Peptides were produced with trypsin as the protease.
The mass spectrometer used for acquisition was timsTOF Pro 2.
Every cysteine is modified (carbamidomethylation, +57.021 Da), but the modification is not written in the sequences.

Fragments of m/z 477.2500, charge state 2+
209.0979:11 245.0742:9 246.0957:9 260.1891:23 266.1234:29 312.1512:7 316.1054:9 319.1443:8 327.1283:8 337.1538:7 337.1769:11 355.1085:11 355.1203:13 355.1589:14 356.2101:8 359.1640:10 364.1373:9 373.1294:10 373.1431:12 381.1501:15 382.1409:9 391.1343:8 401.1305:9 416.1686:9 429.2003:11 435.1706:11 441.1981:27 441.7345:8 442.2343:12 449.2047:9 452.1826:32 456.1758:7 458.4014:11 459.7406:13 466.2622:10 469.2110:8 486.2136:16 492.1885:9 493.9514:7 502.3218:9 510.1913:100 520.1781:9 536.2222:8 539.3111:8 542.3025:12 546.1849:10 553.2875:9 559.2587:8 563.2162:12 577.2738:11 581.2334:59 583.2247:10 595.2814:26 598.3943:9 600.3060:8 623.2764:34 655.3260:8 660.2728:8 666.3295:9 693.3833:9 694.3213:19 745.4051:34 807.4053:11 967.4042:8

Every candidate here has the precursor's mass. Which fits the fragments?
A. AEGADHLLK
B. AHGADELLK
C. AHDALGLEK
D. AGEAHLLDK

Answer: B

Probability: 0.99
Fragment assignments: b3 266.1234 | internal HGAD 381.1501 | y8++ 441.7345 | b5 452.1826 | y4 502.3218 | b6-H2O 563.2162 | b6 581.2334 | b7 694.3213 | y7 745.4051 | b8 807.4053